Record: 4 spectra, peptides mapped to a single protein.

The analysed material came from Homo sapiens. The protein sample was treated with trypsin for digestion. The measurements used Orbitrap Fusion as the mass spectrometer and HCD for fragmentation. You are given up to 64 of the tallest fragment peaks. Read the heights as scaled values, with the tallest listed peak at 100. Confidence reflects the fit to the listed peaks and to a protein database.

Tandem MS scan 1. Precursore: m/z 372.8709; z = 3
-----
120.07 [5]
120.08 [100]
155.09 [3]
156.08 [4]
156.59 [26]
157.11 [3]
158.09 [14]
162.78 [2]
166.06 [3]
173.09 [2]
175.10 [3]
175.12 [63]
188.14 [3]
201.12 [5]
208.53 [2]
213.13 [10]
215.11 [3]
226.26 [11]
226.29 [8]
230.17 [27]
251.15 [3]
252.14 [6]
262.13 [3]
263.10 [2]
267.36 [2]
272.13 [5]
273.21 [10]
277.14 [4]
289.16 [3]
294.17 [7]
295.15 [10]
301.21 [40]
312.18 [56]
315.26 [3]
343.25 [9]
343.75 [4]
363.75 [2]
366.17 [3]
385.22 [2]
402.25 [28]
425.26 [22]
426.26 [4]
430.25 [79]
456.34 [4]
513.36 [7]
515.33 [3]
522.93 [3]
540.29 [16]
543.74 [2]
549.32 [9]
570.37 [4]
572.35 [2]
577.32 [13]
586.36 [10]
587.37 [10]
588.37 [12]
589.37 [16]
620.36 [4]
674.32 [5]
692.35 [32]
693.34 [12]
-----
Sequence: (tmt)-AEFDIHR, high
Peak annotations: 120.08 = immonium F, 430.25 = b2, 175.12 = y1, 312.18 = y2, 301.21 = b1, 692.35 = b4, 402.25 = a2, 230.17 = whole tag, 156.59 = y2++, 425.26 = y3, 540.29 = y4, 158.09 = y1-NH3, 577.32 = b3, 273.21 = a1, 213.13 = y3++, 295.15 = y2-NH3, 549.32 = a3, 294.17 = y2-H2O, 251.15 = internal IH, 157.11 = y1-H2O, 263.10 = internal FD

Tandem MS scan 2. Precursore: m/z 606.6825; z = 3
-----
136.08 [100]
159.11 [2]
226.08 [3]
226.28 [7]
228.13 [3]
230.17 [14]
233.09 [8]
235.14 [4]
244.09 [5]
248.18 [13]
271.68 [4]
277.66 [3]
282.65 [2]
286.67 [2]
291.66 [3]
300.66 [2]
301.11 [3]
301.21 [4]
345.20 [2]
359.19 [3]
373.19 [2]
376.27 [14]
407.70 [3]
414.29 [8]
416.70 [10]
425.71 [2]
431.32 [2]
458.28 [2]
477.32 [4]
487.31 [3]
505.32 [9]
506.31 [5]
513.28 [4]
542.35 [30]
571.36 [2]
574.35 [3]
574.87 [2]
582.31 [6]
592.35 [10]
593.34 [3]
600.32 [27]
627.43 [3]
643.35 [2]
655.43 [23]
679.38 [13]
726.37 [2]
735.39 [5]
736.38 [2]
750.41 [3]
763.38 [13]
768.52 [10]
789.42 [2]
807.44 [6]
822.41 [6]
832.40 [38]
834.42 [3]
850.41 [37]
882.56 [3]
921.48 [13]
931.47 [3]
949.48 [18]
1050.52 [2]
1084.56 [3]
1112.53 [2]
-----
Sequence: (tmt)-AIQILNEGASSEK(tmt), high
Peak annotations: 542.35 = b3, 655.43 = b4, 230.17 = whole tag, 376.27 = y1, 679.38 = y4, 592.35 = y3, 768.52 = b5, 505.32 = y2, 414.29 = b2, 807.44 = y6, 582.31 = y9++, 301.21 = b1, 487.31 = y2-H2O, 627.43 = a4, 750.41 = y5, 301.11 = internal NEG, 882.56 = b6, 1050.52 = y8, 789.42 = y6-H2O

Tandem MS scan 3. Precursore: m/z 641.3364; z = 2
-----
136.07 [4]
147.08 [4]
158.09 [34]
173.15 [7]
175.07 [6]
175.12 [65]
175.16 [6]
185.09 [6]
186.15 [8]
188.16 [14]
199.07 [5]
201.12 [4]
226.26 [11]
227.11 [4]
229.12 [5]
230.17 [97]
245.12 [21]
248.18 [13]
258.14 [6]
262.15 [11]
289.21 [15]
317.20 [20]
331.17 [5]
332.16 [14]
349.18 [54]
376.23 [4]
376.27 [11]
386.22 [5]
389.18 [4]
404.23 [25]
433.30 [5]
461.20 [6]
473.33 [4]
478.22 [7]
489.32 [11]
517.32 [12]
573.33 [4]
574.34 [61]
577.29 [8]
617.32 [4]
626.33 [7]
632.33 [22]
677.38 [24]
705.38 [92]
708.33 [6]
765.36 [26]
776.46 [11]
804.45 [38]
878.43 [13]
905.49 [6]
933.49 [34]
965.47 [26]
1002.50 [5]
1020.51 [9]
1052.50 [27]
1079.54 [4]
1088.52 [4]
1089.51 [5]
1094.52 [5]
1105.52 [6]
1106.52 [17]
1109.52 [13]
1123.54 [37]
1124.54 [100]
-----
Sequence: (tmt)-SSLGMVESSR, high
Peak annotations: 230.17 = whole tag, 705.38 = b5, 175.12 = y1, 574.34 = b4, 349.18 = y3, 804.45 = b6, 933.49 = b7, 158.09 = y1-NH3, 965.47 = y9, 765.36 = y7, 404.23 = b2, 677.38 = a5, 632.33 = prec-H2O++, 245.12 = y2-NH3, 317.20 = b1, 289.21 = a1, 332.16 = y3-NH3, 878.43 = y8, 517.32 = b3, 489.32 = a3, 262.15 = y2, 577.29 = y5, 478.22 = y4, 708.33 = y6, 258.14 = internal SLG, 175.07 = internal SS, 461.20 = y4-NH3, 331.17 = y3-H2O, 229.12 = internal VE, 386.22 = b2-H2O, 1002.50 = b8-H2O, 389.18 = internal SLGM, 147.08 = internal SS-CO, 201.12 = internal SL

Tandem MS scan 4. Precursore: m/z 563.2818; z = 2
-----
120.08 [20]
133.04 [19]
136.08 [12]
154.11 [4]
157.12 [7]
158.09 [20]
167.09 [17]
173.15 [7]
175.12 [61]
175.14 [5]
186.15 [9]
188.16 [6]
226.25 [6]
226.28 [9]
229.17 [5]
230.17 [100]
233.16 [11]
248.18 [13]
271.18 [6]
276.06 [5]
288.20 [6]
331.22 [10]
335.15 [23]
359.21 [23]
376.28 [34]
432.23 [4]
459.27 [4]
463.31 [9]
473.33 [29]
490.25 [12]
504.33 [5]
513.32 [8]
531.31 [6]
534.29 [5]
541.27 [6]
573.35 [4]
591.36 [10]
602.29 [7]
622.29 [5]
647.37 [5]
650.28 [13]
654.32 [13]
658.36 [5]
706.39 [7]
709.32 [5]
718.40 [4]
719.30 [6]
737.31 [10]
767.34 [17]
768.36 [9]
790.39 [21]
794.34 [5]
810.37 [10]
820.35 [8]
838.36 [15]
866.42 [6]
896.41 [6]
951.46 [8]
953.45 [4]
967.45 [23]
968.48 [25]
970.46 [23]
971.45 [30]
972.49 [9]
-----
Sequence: (tmt)-EMC(cam)STLR, high
Peak annotations: 230.17 = whole tag, 175.12 = y1, 359.21 = b1, 158.09 = y1-NH3, 133.04 = immonium C(cam), 767.34 = y6, 838.36 = b5, 650.28 = b3, 490.25 = b2, 810.37 = a5, 331.22 = a1, 737.31 = b4, 951.46 = b6, 820.35 = b5-H2O, 288.20 = y2, 271.18 = y2-NH3, 719.30 = b4-H2O, 709.32 = a4, 622.29 = a3

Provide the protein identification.
GATOR2 complex protein MIOS (MIOS, Q9NXC5).

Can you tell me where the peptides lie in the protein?
SSLGMVESSR (462-471), AIQILNEGASSEK (537-549), EMCSTLR (574-580), AEFDIHR (714-720).

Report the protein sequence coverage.
Sequence coverage is 4% (37 of 875 residues).